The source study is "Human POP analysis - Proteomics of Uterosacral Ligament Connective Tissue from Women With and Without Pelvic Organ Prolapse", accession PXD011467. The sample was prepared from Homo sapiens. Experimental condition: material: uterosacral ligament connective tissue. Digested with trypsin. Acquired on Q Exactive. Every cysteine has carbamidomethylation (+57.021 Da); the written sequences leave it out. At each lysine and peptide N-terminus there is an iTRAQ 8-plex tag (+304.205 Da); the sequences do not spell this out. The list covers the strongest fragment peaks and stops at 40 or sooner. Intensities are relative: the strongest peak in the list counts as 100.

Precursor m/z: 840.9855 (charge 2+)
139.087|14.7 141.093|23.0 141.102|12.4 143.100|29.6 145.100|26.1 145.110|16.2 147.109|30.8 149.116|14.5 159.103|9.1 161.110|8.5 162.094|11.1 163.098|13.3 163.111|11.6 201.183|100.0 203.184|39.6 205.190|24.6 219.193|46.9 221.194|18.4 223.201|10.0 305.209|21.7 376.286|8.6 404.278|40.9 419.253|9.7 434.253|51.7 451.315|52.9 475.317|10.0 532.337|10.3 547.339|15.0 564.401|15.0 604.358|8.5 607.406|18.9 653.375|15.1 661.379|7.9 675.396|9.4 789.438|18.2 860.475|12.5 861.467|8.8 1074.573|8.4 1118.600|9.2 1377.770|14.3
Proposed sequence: EIQNAVN(deam)GVK
Estimated probability: 98%
Also possible: none in contention
PTMs: deamidation on N7 | Molecular formula: C59[13C]14H125N19[15N]2O23 | Explained intensity: 25% | Organism: Homo sapiens | Neutral mass: 1679.956 Da
Interpreted peaks: 305.209 -> intact tag, 434.253 -> b1, 451.315 -> y1, 547.339 -> b2, 607.406 -> y3, 675.396 -> b3, 789.438 -> b4, 860.475 -> b5, 1074.573 -> b7